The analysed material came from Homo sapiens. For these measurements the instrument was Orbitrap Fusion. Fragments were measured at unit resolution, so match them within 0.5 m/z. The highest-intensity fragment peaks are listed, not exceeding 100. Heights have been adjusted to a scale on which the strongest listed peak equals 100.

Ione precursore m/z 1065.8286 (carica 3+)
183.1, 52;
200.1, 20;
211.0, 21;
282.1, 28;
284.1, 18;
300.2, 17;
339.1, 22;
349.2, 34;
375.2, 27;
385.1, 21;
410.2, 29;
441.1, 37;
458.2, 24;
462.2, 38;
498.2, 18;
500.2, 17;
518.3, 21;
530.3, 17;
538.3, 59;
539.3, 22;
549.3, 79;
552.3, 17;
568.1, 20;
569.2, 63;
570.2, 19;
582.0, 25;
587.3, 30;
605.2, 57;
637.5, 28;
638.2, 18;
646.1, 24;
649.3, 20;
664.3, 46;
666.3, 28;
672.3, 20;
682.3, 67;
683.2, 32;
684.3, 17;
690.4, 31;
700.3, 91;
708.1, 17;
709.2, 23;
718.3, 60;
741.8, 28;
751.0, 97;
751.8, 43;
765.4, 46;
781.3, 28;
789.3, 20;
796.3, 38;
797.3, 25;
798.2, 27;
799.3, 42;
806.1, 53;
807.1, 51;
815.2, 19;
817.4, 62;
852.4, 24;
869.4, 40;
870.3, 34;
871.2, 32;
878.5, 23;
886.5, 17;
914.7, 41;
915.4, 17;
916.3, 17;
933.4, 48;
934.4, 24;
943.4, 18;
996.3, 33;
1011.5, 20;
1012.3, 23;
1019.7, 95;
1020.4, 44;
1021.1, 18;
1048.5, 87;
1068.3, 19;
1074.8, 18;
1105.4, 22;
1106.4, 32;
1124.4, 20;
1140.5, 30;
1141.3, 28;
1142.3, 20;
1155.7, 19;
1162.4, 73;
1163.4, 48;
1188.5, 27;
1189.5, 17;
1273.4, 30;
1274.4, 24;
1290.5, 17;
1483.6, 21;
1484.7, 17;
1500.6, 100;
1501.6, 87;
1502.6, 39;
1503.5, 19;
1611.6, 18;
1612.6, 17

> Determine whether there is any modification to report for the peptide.
Yes - a heavy SILAC label on K29.

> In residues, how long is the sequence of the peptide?
29 residues in total.

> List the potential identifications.
QTNNQNWGSQPIAQQPLQGGDHSGNYGYK(+8.01) (0.99)

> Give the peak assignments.
y2-H2O+ at 300.2; y3+ at 375.2; b4-NH3+ at 441.1; b4+ at 458.2; y4+ at 538.3; y4+ M+1 at 539.3; b5-NH3+ at 569.2; b5-NH3+ M+1 at 570.2; a6+ at 672.3; b6-H2O+ at 682.3; b6-H2O+ M+1 at 683.2; b6+ at 700.3; y6+ at 709.2; y14++ at 751.0; y7+ at 796.3; y7+ M+1 at 797.3; y17++ at 914.7; y8-H2O+ or a8+ at 915.4; y8+ at 933.4; y8+ M+1 at 934.4; b8+ at 943.4; y19++ at 1019.7; y9+ at 1048.5; y10+ at 1105.4; b10-H2O+ at 1140.5; y22++ at 1155.7; y11+ at 1162.4; y11+ M+1 at 1163.4; y12+ at 1290.5; y27++ or y14-NH3+ at 1483.6; y14+ at 1500.6; y14+ M+1 at 1501.6

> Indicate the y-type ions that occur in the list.
y3, y4, y6, y7, y8, y9, y10, y11, y12, y14, y17, y19 and y22.

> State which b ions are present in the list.
b4, b6 and b8.

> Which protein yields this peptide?
Heterogeneous nuclear ribonucleoprotein Q (SYNCRIP, O60506), residues 579 to 607.

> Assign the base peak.
m/z 1500.6: y14+, the last 14 residues (PLQGGDHSGNYGYK), charge 1+.